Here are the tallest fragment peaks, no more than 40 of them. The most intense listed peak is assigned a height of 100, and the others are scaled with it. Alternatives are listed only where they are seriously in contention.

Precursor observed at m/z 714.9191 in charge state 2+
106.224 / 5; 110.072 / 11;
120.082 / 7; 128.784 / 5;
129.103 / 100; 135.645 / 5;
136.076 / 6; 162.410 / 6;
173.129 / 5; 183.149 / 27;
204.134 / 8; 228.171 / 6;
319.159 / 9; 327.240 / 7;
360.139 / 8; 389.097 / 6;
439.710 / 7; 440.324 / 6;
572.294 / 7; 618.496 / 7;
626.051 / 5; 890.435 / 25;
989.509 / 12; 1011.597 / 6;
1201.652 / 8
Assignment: KVVIVTEELVDGK
Confidence: 0.50
Other possibilities: KVVIVTEEIVDGK, probability 0.50
I/L variants: identical fragment masses.
Neutral mass: 1427.824 Da
Peak labels for the first candidate:
106.224 / 5 ?; 110.072 / 11 ?;
120.082 / 7 ?; 128.784 / 5 ?;
129.103 / 100 y1-H2O; 135.645 / 5 ?;
136.076 / 6 ?; 162.410 / 6 ?;
173.129 / 5 ?; 183.149 / 27 ?;
204.134 / 8 y2; 228.171 / 6 b2;
319.159 / 9 y3; 327.240 / 7 b3;
360.139 / 8 int TEE; 389.097 / 6 ?;
439.710 / 7 ?; 440.324 / 6 b4;
572.294 / 7 ?; 618.496 / 7 ?;
626.051 / 5 ?; 890.435 / 25 y8;
989.509 / 12 y9; 1011.597 / 6 b9;
1201.652 / 8 y11

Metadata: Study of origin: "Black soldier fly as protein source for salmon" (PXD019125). Sample species: Salmo salar. The study tested how diets with graded levels of black soldier fly larvae meal or paste, replacing part of the protein of a fishmeal and plant protein control diet, affect gut health, immune response and the skin mucus proteome of pre-smolt Atlantic salmon. Seven diets (two controls, three larvae meal levels, two larvae paste levels) were fed to triplicate tanks for seven weeks, and skin mucus from three fish per diet was analysed by label-free proteomics. The sample: material: skin mucus; time: 7 weeks of feeding. The protease here was trypsin. Which instrument and fragmentation? Q Exactive and HCD.